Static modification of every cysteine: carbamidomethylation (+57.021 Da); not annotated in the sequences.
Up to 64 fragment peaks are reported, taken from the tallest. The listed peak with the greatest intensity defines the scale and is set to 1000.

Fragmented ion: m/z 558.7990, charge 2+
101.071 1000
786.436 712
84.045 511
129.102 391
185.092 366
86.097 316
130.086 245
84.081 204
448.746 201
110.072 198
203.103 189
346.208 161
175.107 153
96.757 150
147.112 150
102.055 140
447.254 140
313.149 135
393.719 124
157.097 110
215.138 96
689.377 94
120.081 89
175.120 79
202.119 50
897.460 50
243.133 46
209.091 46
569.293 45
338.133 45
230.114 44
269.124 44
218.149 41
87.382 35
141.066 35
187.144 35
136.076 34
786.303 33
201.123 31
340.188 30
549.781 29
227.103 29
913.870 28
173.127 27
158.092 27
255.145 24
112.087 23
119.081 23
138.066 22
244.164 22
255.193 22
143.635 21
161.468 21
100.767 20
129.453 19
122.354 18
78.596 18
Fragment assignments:
147.112	y(1)
218.149	y(2)
346.208	y(4)
447.254	y(5)
689.377	y(7)
786.436	y(8)
393.719	y(8)^2+
203.103	b(2)
129.102	y(1)-18
130.086	y(1)-17
201.123	y(2)-17
897.460	y(9)-17
448.746	y(9)-18^2+
185.092	b(2)-18
313.149	b(3)-18
175.107	a(2)
187.144	int LT-28
202.119	int TQ-28
209.091	int PE-18
215.138	int LT
227.103	int PE
230.114	int TQ
243.133	int EL
340.188	int PEL
569.293	int PELTGA
84.045	imm. E-18
84.081	imm. K-17
86.097	imm. L/I
101.071	imm. Q
102.055	imm. E
Possible sequences:
1. TTQPELTGAAK [99%]
Modified residues: none | Monoisotopic mass: 1115.5823 Da | Mass error: +1.1 ppm | Share of listed intensity explained: 83% | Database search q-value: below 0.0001 | Protein match: Cytosol aminopeptidase (TRIADDRAFT_32578, B3SB51) | Neutral mass: 1115.583 Da

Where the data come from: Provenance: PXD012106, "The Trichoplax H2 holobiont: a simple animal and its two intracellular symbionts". The sample is from Trichoplax sp. H2. Conditions of this sample: material: whole animals. The proteins were cleaved with trypsin. Fragment spectra were generated by HCD and measured on Q Exactive.